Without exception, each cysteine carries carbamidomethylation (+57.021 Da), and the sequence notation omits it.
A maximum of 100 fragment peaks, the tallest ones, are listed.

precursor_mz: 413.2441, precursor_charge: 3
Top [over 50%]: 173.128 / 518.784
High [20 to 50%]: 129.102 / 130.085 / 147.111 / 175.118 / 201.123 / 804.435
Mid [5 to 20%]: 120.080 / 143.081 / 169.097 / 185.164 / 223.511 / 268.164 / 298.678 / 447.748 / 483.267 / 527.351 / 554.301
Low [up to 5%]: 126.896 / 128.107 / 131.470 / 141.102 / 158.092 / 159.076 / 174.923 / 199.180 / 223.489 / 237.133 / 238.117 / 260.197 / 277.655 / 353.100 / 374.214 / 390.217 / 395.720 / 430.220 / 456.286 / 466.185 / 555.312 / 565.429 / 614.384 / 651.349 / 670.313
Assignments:
ion	m/z
y1-H2O	129.102
y1-NH3	130.085
y1	147.111
y2	260.197
y5	527.351
y11^2	555.312
y6	614.384
Peptide matches:
1) KSLGTHSPAVLK [fairly confident]
Modified residues: none | Molecular formula: C55H96N16O16 | Calculated mass: 1236.7190 Da | Share of listed intensity explained: 23% | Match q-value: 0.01 | Organism: Mus musculus | Precursor neutral mass: 1236.710 Da | Stretches of unproven order: S2-H6, P8-V10

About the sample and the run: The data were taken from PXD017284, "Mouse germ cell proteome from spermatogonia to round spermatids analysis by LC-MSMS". Sample origin: Mus musculus. Sample details: material: male germ cells; fraction: fraction 5. The proteins had been digested by trypsin. The instrument in this experiment was Q Exactive HF; ions were fragmented by HCD.